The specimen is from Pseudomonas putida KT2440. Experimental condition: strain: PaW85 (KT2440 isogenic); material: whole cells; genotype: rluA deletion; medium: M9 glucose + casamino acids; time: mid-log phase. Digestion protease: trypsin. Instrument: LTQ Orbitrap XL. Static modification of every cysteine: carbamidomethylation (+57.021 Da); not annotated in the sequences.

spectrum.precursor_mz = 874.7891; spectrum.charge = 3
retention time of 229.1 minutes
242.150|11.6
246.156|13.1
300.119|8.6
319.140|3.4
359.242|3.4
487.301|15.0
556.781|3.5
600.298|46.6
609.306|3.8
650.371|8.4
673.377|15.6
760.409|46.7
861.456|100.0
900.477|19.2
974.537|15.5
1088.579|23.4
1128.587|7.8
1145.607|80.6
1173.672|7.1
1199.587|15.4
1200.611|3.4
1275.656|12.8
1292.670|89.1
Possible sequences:
1. LQDKSNTLTESIFGNLTSWQIAR (almost certain, 99%)
Mods: none
Calculated mass: 2621.3449 Da
Share of listed intensity explained: 95%
Bonds covered: 13 of 22
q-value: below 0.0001
Protein match: Acetyl-coenzyme A carboxylase carboxyl transferase subunit alpha (accA, Q88MG4)
Residues: 40-62
Measured neutral mass: 2621.345 Da
Residues whose order the peaks leave open: L1-Q2, D3-L8, T9-S11, A22-R23
Peak assignments:
* 242.150 = b2+
* 246.156 = y2+
* 319.140 = internal FGN
* 359.242 = y3+
* 487.301 = y4+
* 556.781 = b10-H2O++
* 600.298 = b11-H2O++
* 609.306 = b11++
* 673.377 = y5+
* 760.409 = y6+
* 861.456 = y7+
* 900.477 = b8+
* 974.537 = y8+
* 1088.579 = y9+
* 1128.587 = y10-NH3+
* 1145.607 = y10+
* 1199.587 = b11-H2O+
* 1275.656 = y11-NH3+
* 1292.670 = y11+